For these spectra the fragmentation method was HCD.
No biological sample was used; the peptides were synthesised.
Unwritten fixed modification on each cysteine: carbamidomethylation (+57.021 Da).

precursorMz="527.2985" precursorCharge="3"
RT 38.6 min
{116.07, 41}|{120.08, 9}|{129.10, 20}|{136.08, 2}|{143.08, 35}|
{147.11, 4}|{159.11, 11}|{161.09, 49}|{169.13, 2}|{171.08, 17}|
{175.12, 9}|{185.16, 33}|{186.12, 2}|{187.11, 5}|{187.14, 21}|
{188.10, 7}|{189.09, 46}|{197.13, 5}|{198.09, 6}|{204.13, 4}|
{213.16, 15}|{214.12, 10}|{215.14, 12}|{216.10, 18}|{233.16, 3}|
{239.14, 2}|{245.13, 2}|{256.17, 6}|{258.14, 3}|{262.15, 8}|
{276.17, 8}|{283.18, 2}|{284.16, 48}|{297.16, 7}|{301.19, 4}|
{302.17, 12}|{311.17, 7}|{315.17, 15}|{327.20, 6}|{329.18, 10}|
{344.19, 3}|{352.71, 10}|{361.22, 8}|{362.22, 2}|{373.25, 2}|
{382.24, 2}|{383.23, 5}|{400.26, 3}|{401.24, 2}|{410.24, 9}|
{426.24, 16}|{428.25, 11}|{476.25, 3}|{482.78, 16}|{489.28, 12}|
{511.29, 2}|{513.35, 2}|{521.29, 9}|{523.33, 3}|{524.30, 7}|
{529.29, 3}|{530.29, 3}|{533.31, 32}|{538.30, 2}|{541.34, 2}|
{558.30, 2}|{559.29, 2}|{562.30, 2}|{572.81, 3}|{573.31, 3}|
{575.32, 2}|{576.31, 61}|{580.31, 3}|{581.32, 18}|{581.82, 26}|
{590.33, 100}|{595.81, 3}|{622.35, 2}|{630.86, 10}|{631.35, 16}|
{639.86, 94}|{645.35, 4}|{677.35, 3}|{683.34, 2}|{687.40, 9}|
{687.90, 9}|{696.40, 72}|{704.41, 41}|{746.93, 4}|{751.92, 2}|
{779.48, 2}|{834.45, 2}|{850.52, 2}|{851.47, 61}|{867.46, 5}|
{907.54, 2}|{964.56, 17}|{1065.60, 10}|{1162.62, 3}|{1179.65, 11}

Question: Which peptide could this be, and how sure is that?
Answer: STLVNTLFKSQVSR
How sure: 0.99
Next best: none close

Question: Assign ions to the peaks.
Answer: imm(F) at 120.08 | int. VS-CO at 159.11 | a2 at 161.09 | b2-H2O at 171.08 | y1 at 175.12 | int. LV-CO at 185.16 | int. VN-CO at 186.12 | int. VS at 187.11 | int. TL-CO at 187.14 | int. NT-CO at 188.10 | b2 at 189.09 | int. TL-H2O at 197.13 | int. NT-H2O at 198.09 | int. LV at 213.16 | int. VN at 214.12 | int. TL at 215.14 | int. NT at 216.10 | y2-NH3 at 245.13 | y2 at 262.15 | int. FK at 276.17 | b3-H2O at 284.16 | int. VNT-H2O at 297.16 | b3 at 302.17 | int. NTL-H2O at 311.17 | int. VNT at 315.17 | int. LVN at 327.20 | int. NTL at 329.18 | y3-NH3 at 344.19 | y6^2 at 352.71 | y3 at 361.22 | a4 at 373.25 | b4-H2O at 383.23 | b4 at 401.24 | y7^2 at 426.24 | int. TLVN at 428.25 | y8^2 at 482.78 | y4 at 489.28 | prec-H2O^3 at 521.29 | y9-H2O^2 at 524.30 | y9^2 at 533.31 | y5-H2O at 558.30 | y5 at 576.31 | y10-H2O^2 at 581.32 | y10-NH3^2 at 581.82 | y10^2 at 590.33 | y11-H2O^2 at 630.86 | y11-NH3^2 at 631.35 | y11^2 at 639.86 | y12-H2O^2 at 687.40 | y12-NH3^2 at 687.90 | y12^2 at 696.40 | y6 at 704.41 | y13^2 at 746.93 | y7-NH3 at 834.45 | y7 at 851.47 | y8 at 964.56 | y9 at 1065.60 | y10-NH3 at 1162.62 | y10 at 1179.65